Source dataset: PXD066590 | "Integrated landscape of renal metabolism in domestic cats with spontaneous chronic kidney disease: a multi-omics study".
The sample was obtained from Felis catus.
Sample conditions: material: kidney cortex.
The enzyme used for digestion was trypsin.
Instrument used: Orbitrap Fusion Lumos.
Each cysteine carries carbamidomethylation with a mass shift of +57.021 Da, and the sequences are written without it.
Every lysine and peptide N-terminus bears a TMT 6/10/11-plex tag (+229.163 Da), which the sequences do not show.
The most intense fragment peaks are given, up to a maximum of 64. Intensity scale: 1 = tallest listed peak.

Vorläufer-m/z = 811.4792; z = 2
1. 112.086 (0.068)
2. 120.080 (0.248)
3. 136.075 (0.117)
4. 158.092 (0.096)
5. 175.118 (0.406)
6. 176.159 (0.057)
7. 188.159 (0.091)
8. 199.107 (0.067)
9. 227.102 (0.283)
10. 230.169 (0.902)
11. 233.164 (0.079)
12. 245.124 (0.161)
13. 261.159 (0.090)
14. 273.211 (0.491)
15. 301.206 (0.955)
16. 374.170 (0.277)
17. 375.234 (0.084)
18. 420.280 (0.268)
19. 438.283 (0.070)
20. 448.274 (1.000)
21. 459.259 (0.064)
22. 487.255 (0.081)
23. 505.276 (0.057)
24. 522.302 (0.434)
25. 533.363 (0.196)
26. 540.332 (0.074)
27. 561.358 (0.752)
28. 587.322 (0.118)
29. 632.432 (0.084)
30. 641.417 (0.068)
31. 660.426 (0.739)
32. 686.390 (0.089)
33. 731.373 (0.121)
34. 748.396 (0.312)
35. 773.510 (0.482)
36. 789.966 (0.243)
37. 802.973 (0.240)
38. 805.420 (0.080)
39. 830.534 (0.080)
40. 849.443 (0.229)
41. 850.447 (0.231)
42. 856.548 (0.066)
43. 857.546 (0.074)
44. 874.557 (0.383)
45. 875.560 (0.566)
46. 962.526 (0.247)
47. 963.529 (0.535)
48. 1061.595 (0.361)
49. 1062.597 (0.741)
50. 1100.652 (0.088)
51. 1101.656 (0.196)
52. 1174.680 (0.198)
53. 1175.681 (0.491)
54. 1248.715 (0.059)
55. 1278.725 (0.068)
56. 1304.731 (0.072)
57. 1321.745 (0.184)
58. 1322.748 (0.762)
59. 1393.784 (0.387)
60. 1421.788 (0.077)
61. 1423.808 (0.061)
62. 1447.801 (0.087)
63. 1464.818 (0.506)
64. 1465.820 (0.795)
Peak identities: 175.118 = y1 +R, 375.234 = y3 +LS, 522.302 = y4 +F, 748.396 = y6 +PE, 849.443 = y7 +T, 962.526 = y8 +L, 1061.595 = y9 +V, 1174.680 = y10 +I, 1321.745 = y11 +F, 301.206 = b1 +A, 448.274 = b2 +F, 561.358 = b3 +I, 660.426 = b4 +V, 773.510 = b5 +L, 874.557 = b6 +T, 1100.652 = b8 +PE, 158.092 = y1-17, 245.124 = y2-17, 505.276 = y4-17, 731.373 = y6-17, 1304.731 = y11-17, 856.548 = b6-18, 273.211 = a1, 420.280 = a2, 533.363 = a3, 632.432 = a4, 199.107 = int TP, 227.102 = int PE, 233.164 = int FI-28, 261.159 = int FI, 374.170 = int PEF, 487.255 = int PEFL, 112.086 = immonium R-17, 120.080 = immonium F, 230.169 = whole tag, 850.447 = y7 13C
Peptide matches:
- AFIVLTPEFLSR: 0.99
Formula: C75[13C]4H125N16[15N]O19
Precursor error: -0.2 ppm
Bonds covered: 9 of 11
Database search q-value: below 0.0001
Protein match: medium-chain acyl-CoA ligase (ACSM1, A0ABI7Z394)
Species: Felis catus
Measured neutral mass: 1620.944 Da
Order taken from the database: P7-E8, L10-S11